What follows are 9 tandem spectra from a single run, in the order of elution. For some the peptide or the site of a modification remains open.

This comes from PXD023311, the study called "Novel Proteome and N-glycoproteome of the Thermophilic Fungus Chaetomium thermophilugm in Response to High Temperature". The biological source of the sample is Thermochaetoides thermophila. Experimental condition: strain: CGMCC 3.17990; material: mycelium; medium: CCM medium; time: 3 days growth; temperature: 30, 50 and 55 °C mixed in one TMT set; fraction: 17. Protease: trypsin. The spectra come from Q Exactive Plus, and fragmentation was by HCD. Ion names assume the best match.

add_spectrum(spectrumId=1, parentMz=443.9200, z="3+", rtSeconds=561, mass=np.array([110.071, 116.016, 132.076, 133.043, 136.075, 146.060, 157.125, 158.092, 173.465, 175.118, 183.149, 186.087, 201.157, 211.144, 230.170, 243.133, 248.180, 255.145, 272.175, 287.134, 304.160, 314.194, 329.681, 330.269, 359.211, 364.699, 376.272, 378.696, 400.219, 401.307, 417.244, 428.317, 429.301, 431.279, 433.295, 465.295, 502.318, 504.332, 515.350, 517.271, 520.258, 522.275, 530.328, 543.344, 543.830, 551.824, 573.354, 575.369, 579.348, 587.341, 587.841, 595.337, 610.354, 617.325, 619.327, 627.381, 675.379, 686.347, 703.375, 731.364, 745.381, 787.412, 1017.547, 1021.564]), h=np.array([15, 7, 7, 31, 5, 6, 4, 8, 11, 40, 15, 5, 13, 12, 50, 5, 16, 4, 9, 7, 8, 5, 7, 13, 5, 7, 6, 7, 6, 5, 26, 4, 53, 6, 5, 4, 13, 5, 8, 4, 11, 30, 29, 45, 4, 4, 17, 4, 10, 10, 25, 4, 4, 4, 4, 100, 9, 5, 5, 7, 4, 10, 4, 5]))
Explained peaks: y1 +R (175.118), y2 +E (304.160), y3 +I (417.244), y4 +I (530.328), y5 +P (627.381), y5^2+ (314.194), y6 +C[Carbamidomethyl] (787.412), b2 +K[TMT6plex]A (429.301), b3 +N (543.344), b3^2+ (272.175), b4 +C[Carbamidomethyl] (703.375), y1-NH3 (158.092), y2-NH3 (287.134), y3-NH3 (400.219), y5-NH3 (610.354), b4-NH3 (686.347), a1 (330.269), a2 (401.307), a3 (515.350), a4 (675.379), internal-PI-CO (183.149), internal-AN (186.087), internal-PI (211.144), internal-IE (243.133), immonium C(cam) (133.043), intact tag (230.170)
Possible sequences:
- K[TMT6plex]ANC[Carbamidomethyl]PIIER (0.85)
- [TMT6plex]-KANC[Carbamidomethyl]PIIER (0.10)
The doubt is over which residue is modified.
Mass error: -4.2 ppm; Source protein: 40S ribosomal protein s5-like protein (CTHT_0015350, G0S1Z0); Organism: Chaetomium thermophilum

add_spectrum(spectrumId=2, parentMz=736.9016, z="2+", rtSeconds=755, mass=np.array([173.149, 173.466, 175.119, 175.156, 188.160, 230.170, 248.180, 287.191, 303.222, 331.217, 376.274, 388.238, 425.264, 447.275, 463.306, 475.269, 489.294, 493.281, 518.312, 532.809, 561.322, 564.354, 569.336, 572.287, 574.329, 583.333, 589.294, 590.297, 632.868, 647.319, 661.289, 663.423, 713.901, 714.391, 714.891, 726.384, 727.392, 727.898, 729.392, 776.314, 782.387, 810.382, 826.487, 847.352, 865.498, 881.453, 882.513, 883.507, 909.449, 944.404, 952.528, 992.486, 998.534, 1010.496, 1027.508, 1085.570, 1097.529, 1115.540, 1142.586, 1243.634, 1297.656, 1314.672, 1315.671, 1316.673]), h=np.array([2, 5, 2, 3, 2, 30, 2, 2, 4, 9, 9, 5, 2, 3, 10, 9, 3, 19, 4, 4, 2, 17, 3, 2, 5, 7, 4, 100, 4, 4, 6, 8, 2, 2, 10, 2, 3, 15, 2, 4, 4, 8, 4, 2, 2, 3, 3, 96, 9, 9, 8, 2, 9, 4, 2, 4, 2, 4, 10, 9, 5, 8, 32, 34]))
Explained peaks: y1 +K[TMT6plex] (376.274), y2 +S (463.306), y3 +T (564.354), y4 +V (663.423), y5 +Y (826.487), y6 +G (883.507), y7 +N[Deamidated] (998.534), y8 +S (1085.570), y9 +G (1142.586), b1 +[TMT6plex]-T (331.217), b2 +G (388.238), b3 +S (475.269), b4 +N[Deamidated] (590.297), b5 +G (647.319), b6 +Y (810.382), b7 +V (909.449), b8 +T (1010.496), b9 +S (1097.529), y6-H2O (865.498), b4-H2O (572.287), b8-H2O (992.486), a1 (303.222), a3 (447.275), a6 (782.387), a7 (881.453), precursor-H2O^2+ (727.898), intact tag (230.170)
Possible sequences:
- [TMT6plex]-TGSN[Deamidated]GYVTSK[TMT6plex] (0.99)
Mass error: -2.6 ppm; Source protein: SH3b domain-containing protein (CTHT_0004310, G0RZV2); Organism: Chaetomium thermophilum

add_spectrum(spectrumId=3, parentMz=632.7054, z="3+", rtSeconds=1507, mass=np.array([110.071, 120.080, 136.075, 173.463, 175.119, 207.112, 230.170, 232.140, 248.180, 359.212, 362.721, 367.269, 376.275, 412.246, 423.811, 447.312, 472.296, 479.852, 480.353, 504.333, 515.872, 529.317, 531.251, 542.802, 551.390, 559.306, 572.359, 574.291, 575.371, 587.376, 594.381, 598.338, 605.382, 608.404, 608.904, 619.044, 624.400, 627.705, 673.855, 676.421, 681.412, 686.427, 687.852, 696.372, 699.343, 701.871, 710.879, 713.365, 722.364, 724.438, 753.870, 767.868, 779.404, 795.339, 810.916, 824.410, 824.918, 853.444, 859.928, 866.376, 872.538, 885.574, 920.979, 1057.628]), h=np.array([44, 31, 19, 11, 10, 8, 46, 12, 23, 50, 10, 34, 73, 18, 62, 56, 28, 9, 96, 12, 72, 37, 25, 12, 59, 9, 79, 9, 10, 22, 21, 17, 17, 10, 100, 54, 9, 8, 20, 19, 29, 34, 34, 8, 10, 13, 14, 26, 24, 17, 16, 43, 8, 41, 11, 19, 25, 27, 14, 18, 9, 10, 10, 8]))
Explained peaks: y1 +K[TMT6plex] (376.275), y2^2+ +K[TMT6plex] (367.269), y3^2+ +L (423.811), y4^2+ +L (480.353), y5^2+ +A (515.872), y6^2+ +A (551.390), y7^2+ +D (608.904), b1 +[TMT6plex]-E (359.212), b2 +L (472.296), b3 +G (529.317), b5 +C[Trioxidation]D (795.339), b6 +A (866.376), intact tag (230.170)
Possible sequences:
- [TMT6plex]-ELGC[Trioxidation]DAALLK[TMT6plex]K[TMT6plex] (0.90)
Mass error: -3.3 ppm; Source protein: pyridoxal 5'-phosphate synthase (glutamine hydrolyzing) (CTHT_0037170, G0S7V9); Organism: Chaetomium thermophilum

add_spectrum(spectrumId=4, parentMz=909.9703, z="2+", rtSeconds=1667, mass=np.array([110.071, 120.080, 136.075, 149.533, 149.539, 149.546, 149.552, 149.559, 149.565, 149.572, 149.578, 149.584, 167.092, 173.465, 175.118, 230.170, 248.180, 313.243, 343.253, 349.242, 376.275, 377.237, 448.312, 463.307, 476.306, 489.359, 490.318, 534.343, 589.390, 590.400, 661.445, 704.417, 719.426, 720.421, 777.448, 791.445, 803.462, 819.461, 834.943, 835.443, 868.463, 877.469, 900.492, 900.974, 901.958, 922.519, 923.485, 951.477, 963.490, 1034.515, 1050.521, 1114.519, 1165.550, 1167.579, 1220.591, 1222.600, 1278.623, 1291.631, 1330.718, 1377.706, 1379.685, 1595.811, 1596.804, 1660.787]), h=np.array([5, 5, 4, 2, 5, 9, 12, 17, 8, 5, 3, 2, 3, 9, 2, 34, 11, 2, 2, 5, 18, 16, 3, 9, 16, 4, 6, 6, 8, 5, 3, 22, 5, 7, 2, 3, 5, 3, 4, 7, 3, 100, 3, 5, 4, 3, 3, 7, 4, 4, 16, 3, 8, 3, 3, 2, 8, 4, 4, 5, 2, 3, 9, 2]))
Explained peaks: y1 +K[TMT6plex] (376.275), y2 +S (463.307), y3 +A (534.343), y4 +W (720.421), y7 +SC[Carbamidomethyl]M[Oxidation] (1114.519), b1 +[TMT6plex]-F (377.237), b2 +V (476.306), b3 +I (589.390), b4 +D (704.417), b5 +S (791.445), b6 +C[Carbamidomethyl] (951.477), y5-CH4SO (803.462), y6-CH4SO (963.490), y7-CH4SO (1050.521), y8-CH4SO (1165.550), y9-CH4SO (1278.623), y10-CH4SO (1377.706), b7-CH4SO (1034.515), b8-CH4SO (1220.591), b9-CH4SO (1291.631), a1 (349.242), a2 (448.312), a6 (923.485), precursor-CH4SO^2+ (877.469), immonium F (120.080), intact tag (230.170)
Possible sequences:
- [TMT6plex]-FVIDSC[Carbamidomethyl]M[Oxidation]WASK[TMT6plex] at M+1 (0.99)
Source protein: Exportin-1 C-terminal domain-containing protein (CTHT_0002400, G0RZB7); Organism: Chaetomium thermophilum

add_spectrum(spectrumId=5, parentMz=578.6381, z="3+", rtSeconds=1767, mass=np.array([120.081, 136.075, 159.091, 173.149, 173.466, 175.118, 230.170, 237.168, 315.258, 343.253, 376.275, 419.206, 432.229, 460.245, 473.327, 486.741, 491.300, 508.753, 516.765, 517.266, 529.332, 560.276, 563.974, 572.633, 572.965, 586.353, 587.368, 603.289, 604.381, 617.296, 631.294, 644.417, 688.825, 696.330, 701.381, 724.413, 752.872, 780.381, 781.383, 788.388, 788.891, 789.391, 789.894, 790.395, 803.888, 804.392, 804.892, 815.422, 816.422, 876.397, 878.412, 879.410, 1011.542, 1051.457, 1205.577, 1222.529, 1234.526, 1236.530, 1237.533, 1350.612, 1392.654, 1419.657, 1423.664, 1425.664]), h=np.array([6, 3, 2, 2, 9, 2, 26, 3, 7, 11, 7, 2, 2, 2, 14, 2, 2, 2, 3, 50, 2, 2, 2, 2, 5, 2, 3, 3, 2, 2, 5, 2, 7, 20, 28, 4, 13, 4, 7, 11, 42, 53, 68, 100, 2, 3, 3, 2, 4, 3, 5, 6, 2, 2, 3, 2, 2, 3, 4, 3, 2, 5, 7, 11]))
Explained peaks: none
Possible sequences: unassigned

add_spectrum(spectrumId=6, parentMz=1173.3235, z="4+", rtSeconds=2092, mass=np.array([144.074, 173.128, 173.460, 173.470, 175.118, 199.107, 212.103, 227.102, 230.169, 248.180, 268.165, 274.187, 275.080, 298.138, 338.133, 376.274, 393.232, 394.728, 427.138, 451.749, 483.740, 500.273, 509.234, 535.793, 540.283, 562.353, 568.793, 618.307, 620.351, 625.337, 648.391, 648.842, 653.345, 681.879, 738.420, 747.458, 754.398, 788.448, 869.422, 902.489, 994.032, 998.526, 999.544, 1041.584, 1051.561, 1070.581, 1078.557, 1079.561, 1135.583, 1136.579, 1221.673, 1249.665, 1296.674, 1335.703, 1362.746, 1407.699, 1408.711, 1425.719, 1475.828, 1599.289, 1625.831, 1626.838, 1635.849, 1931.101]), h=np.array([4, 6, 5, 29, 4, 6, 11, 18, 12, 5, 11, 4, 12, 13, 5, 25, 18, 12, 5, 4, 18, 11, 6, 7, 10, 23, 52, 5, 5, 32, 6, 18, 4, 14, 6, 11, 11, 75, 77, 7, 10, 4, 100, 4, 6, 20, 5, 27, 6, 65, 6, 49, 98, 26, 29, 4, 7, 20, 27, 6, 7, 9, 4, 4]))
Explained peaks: y1 +K[TMT6plex] (376.274), y2 +W (562.353), y4 +PE (788.448), y4^2+ (394.728), y5 +N (902.489), y5^2+ (451.749), y6 +P (999.544), y6^2+ (500.273), y7 +A (1070.581), y7^2+ (535.793), y9 +PE (1296.674), y9^2+ (648.842), y10 +E (1425.719), y12 +SI (1625.831), b1 +[TMT6plex]-Y (393.232), b3 +PY (653.345), b4 +T (754.398), b5 +D (869.422), b7 +PL (1079.561), b8 +G (1136.579), b9 +I (1249.665), b10 +L (1362.746), b11 +I (1475.828), b12 +C[Carbamidomethyl] (1635.849), y10-H2O (1407.699), a7 (1051.561), a9 (1221.673), internal-EP-CO (199.107), internal-PN (212.103), internal-EP (227.102), internal-PLG (268.165), internal-NC[Carbamidomethyl] (275.080), internal-PEA (298.138), internal-PEAPN (509.234), intact tag (230.169), y10-H2O 13C (1408.711), y12 13C (1626.838)
Possible sequences:
- [TMT6plex]-YPYTDPLGILIC[Carbamidomethyl]GGSTEGPGNALDNC[Carbamidomethyl]VSIEPEAPNPEWK[TMT6plex] at M+1 (0.50)
- [TMT6plex]-YPYTDPLGILIC[Carbamidomethyl]GGSTEGPGN[Deamidated]ALDNC[Carbamidomethyl]VSIEPEAPNPEWK[TMT6plex] (0.25)
- [TMT6plex]-YPYTDPLGILIC[Carbamidomethyl]GGSTEGPGNALDN[Deamidated]C[Carbamidomethyl]VSIEPEAPNPEWK[TMT6plex] (0.25)
Deamidation and a 13C precursor both add about 1 Da.
Source protein: Glyoxal oxidase-like protein (CTHT_0053960, G0SBL0); Organism: Chaetomium thermophilum

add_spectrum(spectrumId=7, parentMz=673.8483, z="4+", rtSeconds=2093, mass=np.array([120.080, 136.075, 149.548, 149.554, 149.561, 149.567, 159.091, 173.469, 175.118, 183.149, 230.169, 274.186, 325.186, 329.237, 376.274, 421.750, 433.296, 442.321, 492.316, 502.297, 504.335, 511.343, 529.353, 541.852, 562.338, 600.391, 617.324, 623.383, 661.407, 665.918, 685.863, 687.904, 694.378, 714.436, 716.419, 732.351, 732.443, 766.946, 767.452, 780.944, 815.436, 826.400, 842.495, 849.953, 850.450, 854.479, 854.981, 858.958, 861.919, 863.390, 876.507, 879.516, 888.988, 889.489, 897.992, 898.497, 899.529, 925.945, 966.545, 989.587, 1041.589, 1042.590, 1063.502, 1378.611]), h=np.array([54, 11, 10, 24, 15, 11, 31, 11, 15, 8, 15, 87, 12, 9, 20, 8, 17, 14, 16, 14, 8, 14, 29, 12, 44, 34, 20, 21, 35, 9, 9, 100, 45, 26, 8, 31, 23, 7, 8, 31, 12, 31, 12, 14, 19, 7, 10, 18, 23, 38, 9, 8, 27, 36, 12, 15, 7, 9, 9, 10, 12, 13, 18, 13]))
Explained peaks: y1 +R (175.118), y2 +V (274.186), y4 +ID (502.297), y5 +D (617.324), y6 +D (732.351), y7 +M (863.390), y9 +SL (1063.502), y14^2+ (826.400), y15^2+ +A (861.919), y16^2+ +Q (925.945), b1 +[TMT6plex]-V (329.237), b2 +L (442.321), b3 +S (529.353), b4 +A (600.391), b5 +N (714.436), b6 +Q (842.495), b8 +QA (1041.589), b3-H2O (511.343), internal-PLN (325.186), intact tag (230.169), b8 13C (1042.590)
Possible sequences:
- [TMT6plex]-VLSANQQAPLNIESLMDDIDVR plus a sodium ion in place of a proton (+21.982 Da), site not determined (0.90)
Source protein: Uncharacterized protein (CTHT_0029880, G0S8H3); Organism: Chaetomium thermophilum

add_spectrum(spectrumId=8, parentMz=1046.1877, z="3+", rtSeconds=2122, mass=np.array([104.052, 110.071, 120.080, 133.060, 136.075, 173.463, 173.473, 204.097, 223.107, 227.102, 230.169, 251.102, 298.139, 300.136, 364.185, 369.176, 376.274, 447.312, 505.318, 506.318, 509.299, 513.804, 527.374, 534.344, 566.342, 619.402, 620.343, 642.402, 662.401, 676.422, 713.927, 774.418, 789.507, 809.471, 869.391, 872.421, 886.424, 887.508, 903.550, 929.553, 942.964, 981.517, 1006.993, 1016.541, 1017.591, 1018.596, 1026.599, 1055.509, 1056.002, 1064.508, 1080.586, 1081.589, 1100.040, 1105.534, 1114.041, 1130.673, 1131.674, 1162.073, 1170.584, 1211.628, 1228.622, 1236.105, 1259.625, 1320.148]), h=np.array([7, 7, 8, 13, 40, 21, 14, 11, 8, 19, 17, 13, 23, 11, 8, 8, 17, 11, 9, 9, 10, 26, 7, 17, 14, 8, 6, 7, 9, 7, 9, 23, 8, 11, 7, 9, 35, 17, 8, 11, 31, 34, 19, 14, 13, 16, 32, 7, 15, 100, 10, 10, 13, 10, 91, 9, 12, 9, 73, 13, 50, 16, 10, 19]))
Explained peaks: y1 +N (133.060), y2 +A (204.097), b5 (774.418), b6 +I (887.508), b7 +E (1016.541), b9 +QD (1259.625), b13^2+ (886.424), b14^2+ +I (942.964), b15^2+ +Q (1006.993), b16^2+ +D (1064.508), b17^2+ +V (1114.041), b18^2+ +L (1170.584), b19^2+ +M (1236.105), b16-H2O^2+ (1055.509), b16-NH3^2+ (1056.002), b17-NH3^2+ (1105.534), b18-NH3^2+ (1162.073), b21-H2O^2+ (1320.148), internal-SY-CO (223.107), internal-SY (251.102), internal-SYL (364.185), immonium M (104.052), immonium H (110.071), immonium F (120.080), immonium Y (136.075), intact tag (230.169)
Possible sequences:
- [TMT6plex]-VSETQIEQDFNNHIQDVLMVSYLAN (0.99)
Mass error: +0.9 ppm; Source protein: Eukaryotic translation initiation factor 3 subunit F (CTHT_0051990, G0SDJ3); Organism: Chaetomium thermophilum; Termini: one end was not made by the enzyme

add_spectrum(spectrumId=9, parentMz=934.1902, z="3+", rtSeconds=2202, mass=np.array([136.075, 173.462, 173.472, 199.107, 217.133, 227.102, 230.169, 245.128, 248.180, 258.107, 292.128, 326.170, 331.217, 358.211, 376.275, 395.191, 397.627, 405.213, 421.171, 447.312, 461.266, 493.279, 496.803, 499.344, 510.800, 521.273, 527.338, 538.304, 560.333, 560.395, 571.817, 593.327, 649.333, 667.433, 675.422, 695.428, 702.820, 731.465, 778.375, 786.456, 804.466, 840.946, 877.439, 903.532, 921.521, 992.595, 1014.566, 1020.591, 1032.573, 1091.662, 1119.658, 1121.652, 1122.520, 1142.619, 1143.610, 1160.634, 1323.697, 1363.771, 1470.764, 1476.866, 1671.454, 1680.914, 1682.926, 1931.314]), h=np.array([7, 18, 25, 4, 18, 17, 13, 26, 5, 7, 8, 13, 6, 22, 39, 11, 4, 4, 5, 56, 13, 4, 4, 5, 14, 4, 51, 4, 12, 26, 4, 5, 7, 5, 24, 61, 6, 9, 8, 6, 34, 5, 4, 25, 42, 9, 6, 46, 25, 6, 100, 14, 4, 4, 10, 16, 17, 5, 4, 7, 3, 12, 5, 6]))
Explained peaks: y1 +K[TMT6plex] (376.275), y2 +A (447.312), y3 +I (560.395), y4 +D (675.422), y5 +E (804.466), y6 +V (903.532), y7 +E (1032.573), y8 +Q (1160.634), y9 +Y (1323.697), y12 +PFL (1680.914), y12^2+ (840.946), b1 +[TMT6plex]-T (331.217), b3 +PV (527.338), b5 +PA (695.428), b7 +PE (921.521), b8 +V (1020.591), b9 +V (1119.658), b11 +PF (1363.771), b12 +L (1476.866), y5-H2O (786.456), y7-H2O (1014.566), y8-H2O (1142.619), y8-NH3 (1143.610), y8-H2O^2+ (571.817), a3 (499.344), a5 (667.433), a8 (992.595), a9 (1091.662), internal-PE-CO (199.107), internal-PF-CO (217.133), internal-PE (227.102), internal-PF (245.128), internal-QE (258.107), internal-YQ (292.128), internal-PEV (326.170), internal-PFL (358.211), internal-PAPE (395.191), internal-LYQ (405.213), internal-YQE (421.171), internal-PFLY (521.273), internal-PAPEVV (593.327), internal-PFLYQ (649.333), internal-PFLYQE (778.375), immonium Y (136.075), intact tag (230.169)
Possible sequences:
- [TMT6plex]-TPVPAPEVVPFLYQEVEDIAK[TMT6plex] at M+1 (0.99)
Source protein: Adenylate cyclase (CTHT_0056850, G0SCD7); Organism: Chaetomium thermophilum